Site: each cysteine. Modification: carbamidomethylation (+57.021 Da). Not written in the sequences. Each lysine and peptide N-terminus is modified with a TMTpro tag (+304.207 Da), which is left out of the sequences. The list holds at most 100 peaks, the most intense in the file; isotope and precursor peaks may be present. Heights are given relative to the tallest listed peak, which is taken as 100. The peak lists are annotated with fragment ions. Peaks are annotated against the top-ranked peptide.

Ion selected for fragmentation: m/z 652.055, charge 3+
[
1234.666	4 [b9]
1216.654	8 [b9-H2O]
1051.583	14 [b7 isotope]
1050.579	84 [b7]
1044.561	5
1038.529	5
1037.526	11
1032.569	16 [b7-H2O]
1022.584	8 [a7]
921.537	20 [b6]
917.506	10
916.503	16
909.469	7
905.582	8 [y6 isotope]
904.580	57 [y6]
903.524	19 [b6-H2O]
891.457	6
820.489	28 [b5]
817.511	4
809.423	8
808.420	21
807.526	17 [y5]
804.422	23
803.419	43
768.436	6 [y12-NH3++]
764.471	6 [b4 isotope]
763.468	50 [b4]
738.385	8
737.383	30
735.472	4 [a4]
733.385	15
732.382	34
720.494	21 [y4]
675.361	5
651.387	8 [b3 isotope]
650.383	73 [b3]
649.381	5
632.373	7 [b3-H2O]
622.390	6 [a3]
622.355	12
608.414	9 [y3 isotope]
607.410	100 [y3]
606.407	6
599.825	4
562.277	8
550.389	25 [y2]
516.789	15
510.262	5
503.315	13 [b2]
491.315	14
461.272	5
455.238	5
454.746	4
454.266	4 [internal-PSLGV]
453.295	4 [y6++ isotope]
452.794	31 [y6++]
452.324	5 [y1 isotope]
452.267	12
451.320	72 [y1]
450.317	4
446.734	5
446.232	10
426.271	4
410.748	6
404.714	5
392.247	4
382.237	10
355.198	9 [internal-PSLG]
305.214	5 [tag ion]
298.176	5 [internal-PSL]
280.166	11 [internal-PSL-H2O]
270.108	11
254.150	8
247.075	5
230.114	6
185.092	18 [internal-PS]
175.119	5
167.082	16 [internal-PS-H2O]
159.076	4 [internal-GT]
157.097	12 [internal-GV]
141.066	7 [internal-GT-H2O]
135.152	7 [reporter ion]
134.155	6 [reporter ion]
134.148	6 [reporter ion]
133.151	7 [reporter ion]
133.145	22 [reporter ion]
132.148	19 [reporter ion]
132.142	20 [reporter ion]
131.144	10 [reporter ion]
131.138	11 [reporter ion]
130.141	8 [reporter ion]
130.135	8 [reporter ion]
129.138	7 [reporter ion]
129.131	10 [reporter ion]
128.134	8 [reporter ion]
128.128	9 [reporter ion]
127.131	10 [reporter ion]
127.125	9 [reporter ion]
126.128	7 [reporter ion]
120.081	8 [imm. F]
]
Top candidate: PTFIGTEPSLGVK, 99%
PTMs: only the fixed ones
Elemental formula: C78[13C]14H150N16[15N]4O25
Matched intensity: 70%
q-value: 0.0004
Protein match: Branched-chain-amino-acid aminotransferase, cytosolic (Bcat1, P24288)
Species: Mus musculus
Precursor neutral mass: 1953.143 Da
Order taken from the database: P1-T2

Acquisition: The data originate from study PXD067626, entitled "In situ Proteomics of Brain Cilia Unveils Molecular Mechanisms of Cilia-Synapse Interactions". The sample analysed here came from Mus musculus. Conditions of this sample: extract: streptavidin-enriched biotinylated proteins; fraction: fraction 9. The digesting enzyme was trypsin. Fragmentation type: HCD.